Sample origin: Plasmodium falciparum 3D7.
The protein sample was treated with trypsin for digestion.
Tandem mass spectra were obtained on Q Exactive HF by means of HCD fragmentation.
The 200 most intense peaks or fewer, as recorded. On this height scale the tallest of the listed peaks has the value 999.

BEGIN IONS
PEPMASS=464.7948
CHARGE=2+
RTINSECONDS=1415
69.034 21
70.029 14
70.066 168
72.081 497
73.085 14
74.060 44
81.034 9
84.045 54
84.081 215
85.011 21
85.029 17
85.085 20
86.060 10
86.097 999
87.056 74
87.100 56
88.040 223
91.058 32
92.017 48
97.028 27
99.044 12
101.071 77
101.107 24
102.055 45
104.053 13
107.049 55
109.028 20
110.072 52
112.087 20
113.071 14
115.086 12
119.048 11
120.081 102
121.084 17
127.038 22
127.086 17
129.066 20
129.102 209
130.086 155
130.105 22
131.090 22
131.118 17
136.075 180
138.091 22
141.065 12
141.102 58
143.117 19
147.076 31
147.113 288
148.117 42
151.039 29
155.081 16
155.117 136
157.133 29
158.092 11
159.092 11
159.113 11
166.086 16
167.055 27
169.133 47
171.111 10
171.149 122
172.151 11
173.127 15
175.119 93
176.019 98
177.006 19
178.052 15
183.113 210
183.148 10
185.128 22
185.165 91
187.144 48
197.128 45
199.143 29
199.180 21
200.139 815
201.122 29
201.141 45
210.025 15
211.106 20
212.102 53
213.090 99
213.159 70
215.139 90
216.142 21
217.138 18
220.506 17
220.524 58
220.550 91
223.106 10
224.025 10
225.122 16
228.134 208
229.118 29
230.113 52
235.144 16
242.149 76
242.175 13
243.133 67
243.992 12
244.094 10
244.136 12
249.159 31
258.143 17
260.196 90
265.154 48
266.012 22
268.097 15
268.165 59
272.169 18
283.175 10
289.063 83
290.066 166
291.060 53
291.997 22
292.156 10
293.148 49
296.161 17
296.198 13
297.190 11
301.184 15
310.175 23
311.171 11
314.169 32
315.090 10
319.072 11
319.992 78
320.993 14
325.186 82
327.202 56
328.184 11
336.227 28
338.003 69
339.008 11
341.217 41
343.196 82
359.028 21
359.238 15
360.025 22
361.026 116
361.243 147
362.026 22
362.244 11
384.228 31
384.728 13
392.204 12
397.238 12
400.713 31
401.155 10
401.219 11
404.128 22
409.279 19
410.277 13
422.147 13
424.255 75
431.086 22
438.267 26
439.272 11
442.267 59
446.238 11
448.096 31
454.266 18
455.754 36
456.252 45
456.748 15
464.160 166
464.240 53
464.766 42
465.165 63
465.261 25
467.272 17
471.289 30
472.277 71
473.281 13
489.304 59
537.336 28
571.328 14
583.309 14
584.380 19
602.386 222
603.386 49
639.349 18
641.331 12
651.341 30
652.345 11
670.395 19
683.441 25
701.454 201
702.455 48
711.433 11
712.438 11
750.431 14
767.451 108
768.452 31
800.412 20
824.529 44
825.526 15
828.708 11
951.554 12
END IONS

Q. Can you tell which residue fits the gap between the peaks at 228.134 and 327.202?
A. gap=99.068; residue=valine (V); residue mass=99.068

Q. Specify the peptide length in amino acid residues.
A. 8 residues in total.

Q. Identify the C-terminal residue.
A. Lysine, i.e. K.

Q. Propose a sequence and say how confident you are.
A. NLVLQTIK
Match confidence: secure, 99%

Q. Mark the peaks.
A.
| m/z | ion |
|---|---|
| 72.081 | Imm-V |
| 73.085 | Imm-V isotope |
| 74.060 | Imm-T |
| 84.045 | Imm-Q-NH3 |
| 84.081 | Imm-K-NH3 |
| 85.085 | Imm-K-NH3 isotope |
| 86.097 | Imm-L/I |
| 87.056 | a1 |
| 87.100 | Imm-L/I isotope |
| 101.071 | Imm-Q |
| 101.107 | Imm-K |
| 129.102 | y1-H2O |
| 130.086 | y1-NH3 |
| 130.105 | y1-H2O isotope |
| 131.090 | y1-NH3 isotope |
| 147.113 | y1 |
| 148.117 | y1 isotope |
| 185.165 | internal LV-CO |
| 187.144 | internal TI-CO |
| 197.128 | internal TI-H2O |
| 200.139 | a2 |
| 201.141 | a2 isotope |
| 211.106 | b2-NH3 |
| 212.102 | internal QT-H2O |
| 213.159 | internal LV |
| 215.139 | internal TI |
| 216.142 | internal TI isotope |
| 228.134 | b2 |
| 230.113 | internal QT |
| 242.149 | internal LQ |
| 260.196 | y2 |
| 310.175 | b3-NH3 |
| 325.186 | internal LQT-H2O |
| 327.202 | b3 |
| 341.217 | internal VLQ |
| 343.196 | internal LQT |
| 361.243 | y3 |
| 362.244 | y3 isotope |
| 442.267 | internal VLQT |
| 471.289 | y4-H2O |
| 472.277 | y4-NH3 |
| 473.281 | y4-NH3 isotope |
| 489.304 | y4 |
| 584.380 | y5-H2O |
| 602.386 | y5 |
| 603.386 | y5 isotope |
| 683.441 | y6-H2O |
| 701.454 | y6 |
| 702.455 | y6 isotope |

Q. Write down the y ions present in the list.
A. y1, y2, y3, y4, y5 and y6.

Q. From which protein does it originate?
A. Pyrroline-5-carboxylate reductase, putative (PF3D7_1357900, Q8IDC6), residues 195 to 202.

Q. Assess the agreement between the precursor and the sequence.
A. The m/z calculates to 464.7949, so the error is -0.3 ppm.

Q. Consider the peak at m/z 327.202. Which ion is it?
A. Assignment for m/z 327.202: b3, i.e. the first 3 residues (NLV), charge 1+.